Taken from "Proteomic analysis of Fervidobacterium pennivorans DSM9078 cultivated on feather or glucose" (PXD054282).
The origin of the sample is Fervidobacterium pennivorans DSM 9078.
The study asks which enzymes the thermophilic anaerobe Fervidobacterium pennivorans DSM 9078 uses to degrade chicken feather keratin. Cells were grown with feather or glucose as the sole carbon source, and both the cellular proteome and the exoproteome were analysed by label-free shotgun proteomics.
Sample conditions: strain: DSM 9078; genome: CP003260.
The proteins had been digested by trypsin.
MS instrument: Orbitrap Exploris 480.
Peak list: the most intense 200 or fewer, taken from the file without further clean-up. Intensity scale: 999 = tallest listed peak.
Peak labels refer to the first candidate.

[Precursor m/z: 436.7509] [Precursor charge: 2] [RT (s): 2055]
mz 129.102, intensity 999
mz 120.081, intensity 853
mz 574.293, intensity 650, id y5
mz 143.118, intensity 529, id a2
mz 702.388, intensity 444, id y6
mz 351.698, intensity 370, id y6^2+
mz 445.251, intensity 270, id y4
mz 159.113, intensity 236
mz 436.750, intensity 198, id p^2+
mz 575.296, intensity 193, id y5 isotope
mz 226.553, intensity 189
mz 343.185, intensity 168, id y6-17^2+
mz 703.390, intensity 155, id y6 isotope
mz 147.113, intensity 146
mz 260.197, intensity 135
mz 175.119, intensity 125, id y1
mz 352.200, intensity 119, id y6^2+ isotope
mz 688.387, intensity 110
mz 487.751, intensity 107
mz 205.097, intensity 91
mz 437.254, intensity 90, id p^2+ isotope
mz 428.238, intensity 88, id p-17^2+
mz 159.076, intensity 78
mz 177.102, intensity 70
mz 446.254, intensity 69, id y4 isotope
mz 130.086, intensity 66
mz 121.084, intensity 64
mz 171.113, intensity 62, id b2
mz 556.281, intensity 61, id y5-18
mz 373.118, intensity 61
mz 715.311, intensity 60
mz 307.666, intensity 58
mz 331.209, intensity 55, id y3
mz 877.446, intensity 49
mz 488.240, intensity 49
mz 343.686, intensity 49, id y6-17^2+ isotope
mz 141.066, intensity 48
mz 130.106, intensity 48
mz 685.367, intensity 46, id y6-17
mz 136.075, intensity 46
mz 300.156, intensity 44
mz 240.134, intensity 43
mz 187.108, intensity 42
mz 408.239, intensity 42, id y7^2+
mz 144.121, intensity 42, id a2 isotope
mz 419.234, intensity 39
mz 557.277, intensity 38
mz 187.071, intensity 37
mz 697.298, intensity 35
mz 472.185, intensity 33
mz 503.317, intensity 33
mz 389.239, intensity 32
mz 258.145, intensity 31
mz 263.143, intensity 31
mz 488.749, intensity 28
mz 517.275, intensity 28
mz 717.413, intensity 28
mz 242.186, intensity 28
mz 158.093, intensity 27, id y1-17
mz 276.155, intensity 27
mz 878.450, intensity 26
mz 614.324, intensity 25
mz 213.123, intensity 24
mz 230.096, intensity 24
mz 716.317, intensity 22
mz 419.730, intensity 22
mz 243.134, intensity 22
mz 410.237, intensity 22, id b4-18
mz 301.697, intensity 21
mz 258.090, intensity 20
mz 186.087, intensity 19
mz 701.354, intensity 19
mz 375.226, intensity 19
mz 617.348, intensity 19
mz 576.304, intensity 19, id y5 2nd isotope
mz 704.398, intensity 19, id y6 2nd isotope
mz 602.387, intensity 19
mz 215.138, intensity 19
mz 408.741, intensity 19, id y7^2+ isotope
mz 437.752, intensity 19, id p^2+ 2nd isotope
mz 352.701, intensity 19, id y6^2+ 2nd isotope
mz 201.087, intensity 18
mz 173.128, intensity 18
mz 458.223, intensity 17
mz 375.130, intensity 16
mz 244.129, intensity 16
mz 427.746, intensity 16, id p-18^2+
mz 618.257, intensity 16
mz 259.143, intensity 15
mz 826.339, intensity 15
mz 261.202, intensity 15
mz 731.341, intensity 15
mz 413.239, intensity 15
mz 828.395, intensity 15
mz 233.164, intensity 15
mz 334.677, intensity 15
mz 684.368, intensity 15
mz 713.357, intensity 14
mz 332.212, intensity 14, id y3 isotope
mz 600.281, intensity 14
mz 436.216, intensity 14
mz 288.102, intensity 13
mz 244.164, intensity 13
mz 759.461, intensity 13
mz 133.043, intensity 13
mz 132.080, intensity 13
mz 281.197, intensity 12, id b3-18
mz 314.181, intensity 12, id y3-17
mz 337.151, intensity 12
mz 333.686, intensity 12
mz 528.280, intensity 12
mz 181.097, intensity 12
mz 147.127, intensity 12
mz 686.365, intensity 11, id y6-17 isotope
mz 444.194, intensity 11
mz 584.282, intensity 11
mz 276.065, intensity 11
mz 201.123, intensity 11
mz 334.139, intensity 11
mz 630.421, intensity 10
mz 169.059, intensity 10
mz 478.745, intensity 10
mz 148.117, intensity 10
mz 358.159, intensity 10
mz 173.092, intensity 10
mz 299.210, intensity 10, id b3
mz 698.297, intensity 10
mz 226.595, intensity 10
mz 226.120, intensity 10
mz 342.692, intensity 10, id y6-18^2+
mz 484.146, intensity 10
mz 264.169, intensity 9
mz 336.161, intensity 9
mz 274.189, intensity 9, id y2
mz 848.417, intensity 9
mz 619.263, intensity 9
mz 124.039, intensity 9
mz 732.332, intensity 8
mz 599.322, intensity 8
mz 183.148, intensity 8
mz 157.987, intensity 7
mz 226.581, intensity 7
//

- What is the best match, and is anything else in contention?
  GLKENGVR (confident, 99%)

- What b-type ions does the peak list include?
  b2 and b3.

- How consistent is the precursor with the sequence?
  From the calculated m/z, 436.7511, an error of -0.4 ppm follows.